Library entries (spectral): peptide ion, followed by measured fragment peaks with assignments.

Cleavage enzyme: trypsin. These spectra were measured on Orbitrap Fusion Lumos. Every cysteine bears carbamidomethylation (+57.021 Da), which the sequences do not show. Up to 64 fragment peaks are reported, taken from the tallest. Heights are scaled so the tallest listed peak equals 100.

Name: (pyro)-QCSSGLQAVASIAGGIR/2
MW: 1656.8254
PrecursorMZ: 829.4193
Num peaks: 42
102.0540 2
110.0709 1
120.0799 3
175.1179 2 y1
183.0750 1
201.0862 6
213.0689 3
233.1645 4
241.0635 16
261.1582 3
276.1338 4
288.2012 1 y2
342.1106 5
359.1013 2 b3
370.1057 88
395.1366 8
402.2473 2 y4
410.1101 2
413.1469 15
423.1334 5
428.1210 1 b4-H2O
441.1427 100
473.2816 3 y5
485.1443 7 b5-H2O
503.1569 2 b5
526.2303 2
554.2273 10
586.3658 1 y6
611.3463 4
616.2393 2 b6
662.3372 1
673.3938 5 y7
744.4344 11 y8
815.3375 5 b8
843.4988 7 y9
914.5361 9 y10
1025.5787 1 y11-NH3
1042.5875 6 y11
1043.6051 2
1157.6211 3
1270.7173 1
1407.7487 1
Confidence in the match: very strong

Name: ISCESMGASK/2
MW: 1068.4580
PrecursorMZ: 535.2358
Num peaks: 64
101.0704 1
105.0658 5
120.0804 1
129.1021 7 y1-H2O
130.0861 4 y1-NH3
131.0810 1
133.0427 10 Imm-C(cam)
147.1125 8 y1
155.1179 2
173.1281 23 a2
184.0717 1
199.0709 2
201.1229 16 b2
204.1333 2
213.0323 2
216.0969 1 int(GAS)
216.1340 2 y2-H2O
220.0746 3 int(SC-CO)
234.1446 12 y2
248.0690 7 int(SC)
252.1334 2
260.1601 3
262.0852 4 int(CE-CO)
275.2068 2
286.1039 2
290.0795 6 int(CE)
302.1490 4
305.1816 4 y3
317.2166 1
335.1473 2
343.1432 8 b3-H2O
344.1902 1 y4-H2O
347.1367 2 int(SMGA)
359.1010 2 int(SCE-H2O)
362.2028 20 y4
377.1107 7 int(SCE)
416.1607 1
426.1719 5 y8-H2O²⁺
446.1329 2
464.1432 2 int(SCES)
493.2436 12 y5
562.2646 1 y6-H2O
580.2746 39 y6
603.3709 1
618.2031 2
634.1965 1
636.2120 2
668.3365 1
691.3072 8 y7-H2O
697.2884 4
705.2269 2
709.3171 36 y7
723.2346 3
783.3715 3
810.3721 2
841.4750 1
851.3250 2
852.3224 7 y8-NH3
869.3467 73 y8
920.3559 1
938.3691 12 y9-H2O
956.3787 100 y9
966.3451 2
1051.5363 4
Confidence in the match: very strong

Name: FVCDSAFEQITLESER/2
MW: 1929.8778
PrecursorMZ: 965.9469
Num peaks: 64
120.0804 50 Imm-F
133.0428 36 Imm-C(cam)
172.7612 3
175.1183 21 y1
185.0547 5
215.1380 3 int(IT)
217.0820 3 int(ES)
219.1129 3 int(AF)
219.1487 56 a2
230.0590 5
232.1105 2 int(VC-CO)
247.1438 19 b2
256.0927 3
260.1048 5 int(VC)
269.1205 3
276.0640 29 int(CD)
277.1177 3 int(FE)
288.1329 3 int(SAF-H2O)
304.1602 7 y2
306.1431 4 int(SAF)
345.0847 18 int(CDS-H2O)
363.0959 25 int(CDS)
374.1653 5 y3-NH3
375.1314 3 int(VCD)
387.2013 3
388.1287 5
391.1929 33 y3
405.1762 7 int(FEQ)
407.1725 8 b3
416.1208 18
421.1707 2 int(DSAF)
434.1335 12 int(CDSA)
502.2291 3 y4-H2O
520.2361 28 y4
522.2017 6 b4
548.2117 3
553.2095 4
563.1932 3
581.2076 9
609.2156 2
633.3190 15 y5
662.2631 3 b6-H2O
690.3231 4
717.3419 2 y6-NH3
734.3663 64 y6
736.3509 3
786.3933 3
847.4464 38 y7
957.5085 4 y8-H2O
958.4899 13 y8-NH3
975.5095 56 y8
977.5058 5
1086.5355 8 y9-H2O
1104.5483 72 y9
1234.5983 4 y10-NH3
1251.6183 100 y10
1322.6498 44 y11
1365.7219 2
1392.6403 3
1409.6851 41 y12
1411.7034 7
1524.7065 27 y13
1526.7452 3
1684.7377 23 y14
Confidence in the match: very strong

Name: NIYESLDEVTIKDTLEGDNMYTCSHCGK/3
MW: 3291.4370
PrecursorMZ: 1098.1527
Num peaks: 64
110.0710 3 Imm-H
129.1015 9 y1-H2O
136.0754 17 Imm-Y
141.1018 6
155.1169 8
173.1283 2 int(SL-CO)
183.1122 10 int(SL-H2O)
187.1434 3
200.1389 100 a2
201.1237 4 int(SL)
217.0831 2 int(ES)
228.1336 33 b2
245.0771 6 int(DE)
265.1183 6 int(YT)
277.1551 2 int(IY)
293.1110 13 int(YE)
298.0957 3 int(HC)
312.1577 4
316.1488 4 int(SLD)
344.1450 4 int(DEV)
346.1776 3
358.1624 3 int(LDE)
362.1350 5 int(YES-H2O)
364.1640 14 y3
380.1420 9 int(YES)
385.1299 3 int(CSH)
391.1973 13 b3
413.3783 3
427.1826 11
445.1894 10 int(ESLD)
458.2632 3 int(TIKD)
501.2229 12 y4
540.2625 2
553.2194 3
572.2336 3 y9²⁺
587.3011 4
588.2560 15 y5
608.2578 4
627.2952 3
645.3096 3
748.2875 13 y6
799.1600 2
818.3571 3 b7-NH3
849.3292 28 y7
1008.4056 4 y17²⁺
1012.3921 19 y8
1065.4735 3
1115.9943 7
1143.4424 7 y9
1165.5328 3
1212.0170 3
1230.0292 4
1257.4871 12 y10
1287.5420 5
1293.6384 3
1344.1017 4 b23-H2O²⁺
1372.5211 3 y11
1379.0950 3
1429.5194 10 y12
1430.5414 8
1533.6528 5
1534.1763 5
1558.5854 10 y13
2773.2388 11 y24
Confidence in the match: very strong

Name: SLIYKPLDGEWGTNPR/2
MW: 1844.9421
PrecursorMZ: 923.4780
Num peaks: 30
129.1020 29
136.0755 4 Imm-Y
173.1280 10 a2
183.1485 1
201.1229 21 b2
247.1436 2
249.1595 3 int(IY-CO)
255.1449 2 y2-NH3
269.1857 3
272.1711 3 y2
275.1392 2
277.1548 1 int(IY)
292.1649 22 int(YK)
314.2066 21 b3
326.1720 2 int(PLD)
328.1151 1
386.2145 1 y3
544.2817 2 y5
730.3644 8 y6
916.4260 33 y8
1031.4489 8 y9
1144.5330 5 y10
1223.5785 2 y11-H2O
1224.5687 3 y11-NH3
1241.5865 100 y11
1351.6487 1
1369.6831 11 y12
1532.7678 3
1533.7328 3
1845.9510 5 precursor
Confidence in the match: very strong

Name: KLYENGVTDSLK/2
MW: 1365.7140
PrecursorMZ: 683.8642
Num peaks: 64
101.0702 2
101.1066 3 a1
104.0521 4
110.0715 5
129.1020 58 y1-H2O
130.0861 9 y1-NH3
136.0754 7 Imm-Y
147.1127 18 y1
181.1078 2
192.0757 3
197.1646 8
209.1030 13
214.1903 3 a2
224.1750 5 b2-H2O
225.1586 3 b2-NH3
226.1176 4
242.1870 7 b2
247.1431 4
249.1582 3
260.1962 4 y2
271.1386 3 int(NGV)
272.1721 2
293.1125 2 int(YE)
296.1344 3
304.1135 2 int(TDS)
328.1680 3
347.2285 15 y3
372.2229 12
387.2373 4 b3-H2O
388.2277 3 b3-NH3
405.2488 3 b3
462.2526 5 y4
525.2229 5
563.3041 14 y5
573.3417 3
596.2607 5
675.8515 6
676.3436 2
705.3570 3 b6
719.3944 11 y7
724.3174 4
755.4386 2
804.4241 3 b7
807.3532 5
816.4093 3 y8-NH3
826.3720 3
833.4348 16 y8
935.4907 4
944.4674 3 y9-H2O
945.4584 4 y9-NH3
962.4741 17 y9
964.4646 3
965.4467 3
1020.4957 7 b9
1090.5231 6
1107.5319 8 b10
1109.5156 3
1125.5399 56 y10
1159.6108 3
1160.5996 2
1221.6123 3 y11-NH3
1238.6202 23 y11
1348.7025 11
1367.7301 100
Confidence in the match: very strong